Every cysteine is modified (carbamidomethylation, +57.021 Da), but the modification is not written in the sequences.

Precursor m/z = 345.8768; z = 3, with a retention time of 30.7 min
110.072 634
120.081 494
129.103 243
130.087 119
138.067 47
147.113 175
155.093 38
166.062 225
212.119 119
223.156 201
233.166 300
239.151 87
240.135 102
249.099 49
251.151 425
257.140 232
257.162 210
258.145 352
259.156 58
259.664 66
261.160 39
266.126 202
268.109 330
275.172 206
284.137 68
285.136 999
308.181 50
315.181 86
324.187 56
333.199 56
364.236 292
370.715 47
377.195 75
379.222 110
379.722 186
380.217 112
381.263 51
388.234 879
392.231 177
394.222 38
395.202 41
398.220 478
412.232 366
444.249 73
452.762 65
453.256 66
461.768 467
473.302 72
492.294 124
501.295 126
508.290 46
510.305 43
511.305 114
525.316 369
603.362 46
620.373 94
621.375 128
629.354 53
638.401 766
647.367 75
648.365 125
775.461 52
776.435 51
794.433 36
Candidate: IFHLLHQK
Probability correct: 0.99
Modified residues: none; Molecular formula: C50H78N14O10; Cleavages seen: 7 of 7; Source protein: Phosphatidylinositol 3,4,5-trisphosphate 3-phosphatase TPTE2 (TPTE2, Q6XPS3); Protein positions: 187-194; Species: Homo sapiens; Residues whose order the peaks leave open: none
Annotated peaks:
110.072  immonium H
120.081  immonium F
129.103  y1-H2O
130.087  y1-NH3
147.113  y1
223.156  internal HL-CO
233.166  a2
251.151  internal HL
257.140  internal FH-CO
257.162  y2-H2O
258.145  y2-NH3
259.156  y6+++
261.160  b2
266.126  internal HQ
275.172  y2
285.136  internal FH
308.181  y7+++
364.236  internal HLL
379.722  y6-NH3++
388.234  y6++
394.222  y3-H2O
395.202  y3-NH3
398.220  b3
412.232  y3
453.256  y7-NH3++
461.768  y7++
492.294  internal LLHQ
501.295  internal HLLH
508.290  y4-NH3
511.305  b4
525.316  y4
621.375  y5-NH3
638.401  y5
775.461  y6

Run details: Sample origin: Homo sapiens. Digestion protease: trypsin. MS/MS fragmentation: HCD.